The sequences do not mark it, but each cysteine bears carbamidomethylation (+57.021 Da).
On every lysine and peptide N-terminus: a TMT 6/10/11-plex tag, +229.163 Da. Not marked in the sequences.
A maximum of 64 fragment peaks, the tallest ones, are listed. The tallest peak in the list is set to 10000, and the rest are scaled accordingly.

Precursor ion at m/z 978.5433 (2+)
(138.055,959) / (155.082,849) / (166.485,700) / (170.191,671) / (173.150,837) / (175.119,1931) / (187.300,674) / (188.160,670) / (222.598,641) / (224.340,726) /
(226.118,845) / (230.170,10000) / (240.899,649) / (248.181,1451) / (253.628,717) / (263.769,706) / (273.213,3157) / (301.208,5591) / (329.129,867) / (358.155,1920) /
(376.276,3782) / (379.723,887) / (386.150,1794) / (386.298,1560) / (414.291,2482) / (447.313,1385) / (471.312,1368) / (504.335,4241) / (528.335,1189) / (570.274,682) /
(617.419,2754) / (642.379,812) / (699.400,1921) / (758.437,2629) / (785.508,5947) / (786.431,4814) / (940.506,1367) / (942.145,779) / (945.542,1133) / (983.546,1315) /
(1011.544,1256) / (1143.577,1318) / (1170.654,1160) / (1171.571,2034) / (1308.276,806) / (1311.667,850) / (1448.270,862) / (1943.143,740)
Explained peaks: 376.276 -> y1, 447.313 -> y2, 504.335 -> y3, 617.419 -> y4, 785.508 -> y6, 945.542 -> y7, 1170.654 -> y10, 301.208 -> b1, 414.291 -> b2, 471.312 -> b3, 528.335 -> b4, 642.379 -> b6, 699.400 -> b7, 786.431 -> b8, 940.506 -> b10, 1011.544 -> b11, 1171.571 -> b12, 273.213 -> a1, 386.298 -> a2, 758.437 -> a8, 983.546 -> a11, 1143.577 -> a12, 155.082 -> internal-PG, 226.118 -> internal-PGA, 329.129 -> internal-ACP, 386.150 -> internal-PGAC, 230.170 -> intact tag
Peptide candidates:
1. ALGGGGGSPGACPALGAK (99%)
Modified residues: only the fixed ones
Elemental formula: C78[13C]8H144N22[15N]2O25S
Monoisotopic mass: 1955.0664 Da
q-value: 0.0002
From protein: Reticulon-3 (Rtn3, Q9ES97)
Position in protein: 24-41
Taxon: Mus musculus
Measured neutral mass: 1955.072 Da

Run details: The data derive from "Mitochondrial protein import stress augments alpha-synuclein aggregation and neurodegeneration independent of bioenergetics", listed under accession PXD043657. Sample organism: Mus musculus. Sample conditions: material: spinal cord, Triton X-100 insoluble fraction; extract: 0.5% Triton X-100 insoluble fraction. Protein digestion was performed with trypsin. The mass spectrometer used for acquisition was Orbitrap Fusion Lumos.